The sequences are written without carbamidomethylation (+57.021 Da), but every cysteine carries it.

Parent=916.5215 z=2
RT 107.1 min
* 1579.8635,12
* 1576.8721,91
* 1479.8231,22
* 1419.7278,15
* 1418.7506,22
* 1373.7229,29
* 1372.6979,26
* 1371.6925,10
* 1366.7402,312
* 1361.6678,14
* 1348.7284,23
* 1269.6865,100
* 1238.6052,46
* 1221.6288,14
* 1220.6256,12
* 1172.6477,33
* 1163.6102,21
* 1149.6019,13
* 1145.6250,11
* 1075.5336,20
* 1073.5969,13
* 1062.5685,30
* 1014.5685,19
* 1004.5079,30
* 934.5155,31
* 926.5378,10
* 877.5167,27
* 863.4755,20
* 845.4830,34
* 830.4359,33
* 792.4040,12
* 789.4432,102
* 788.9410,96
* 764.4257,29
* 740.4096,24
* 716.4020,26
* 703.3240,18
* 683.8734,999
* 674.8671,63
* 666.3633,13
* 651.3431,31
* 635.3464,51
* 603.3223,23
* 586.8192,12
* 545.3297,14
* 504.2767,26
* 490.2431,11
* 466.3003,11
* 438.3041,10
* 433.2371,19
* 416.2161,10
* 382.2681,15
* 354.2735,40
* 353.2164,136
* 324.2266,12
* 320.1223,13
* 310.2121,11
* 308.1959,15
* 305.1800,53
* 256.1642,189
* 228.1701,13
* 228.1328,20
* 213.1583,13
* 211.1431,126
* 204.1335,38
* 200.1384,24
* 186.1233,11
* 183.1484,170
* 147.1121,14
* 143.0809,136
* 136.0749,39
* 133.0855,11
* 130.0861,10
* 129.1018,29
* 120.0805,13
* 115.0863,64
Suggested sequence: [+43.0058]-VIPLPPGTHLLFAQTGK
P(correct): 0.99
Lower-ranked matches: nothing close
PTMs: carbamylation on the N-terminus
Molecular formula: C86H138N22O22
Mass error: -3.9 ppm
Intensity explained: 81%
Protein's organism: Homo sapiens
Neutral mass: 1831.028 Da
Order taken from the database: G7-T8
Marked peaks:
  147.1121 y1
  204.1335 y2
  305.1800 y3
  433.2371 y4
  504.2767 y5
  651.3431 y6
  764.4257 y7
  877.5167 y8
  1014.5685 y9
  586.8192 y11^2
  1269.6865 y12
  635.3464 y12^2
  1366.7402 y13
  683.8734 y13^2
  1479.8231 y14
  740.4096 y14^2
  1576.8721 y15
  788.9410 y15^2
  845.4830 y16^2
  143.0809 b1
  256.1642 b2
  353.2164 b3
  466.3003 b4
  129.1018 y1-18
  130.0861 y1-17
  186.1233 y2-18
  416.2161 y4-17
  1348.7284 y13-18
  674.8671 y13-18^2
  115.0863 a1
  228.1701 a2
  438.3041 a4
  183.1484 int IP-28
  211.1431 int IP
  308.1959 int PLP
  324.2266 int IPL
  603.3223 int PPGTHL
  120.0805 imm(F)
  789.4432 y15^2 isotope

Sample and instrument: The sample analysed here came from Homo sapiens. Experimental condition: material: cultured cells; method: SILAC triplex (light, medium, heavy), Q Exactive HCD DDA; mixed cell types: embryonic stem cells, embryonic stem cell-derived MSC, bone marrow-derived MSC; extract: chromatin-bound protein fraction; fraction: 11. Fragment ions were generated by HCD.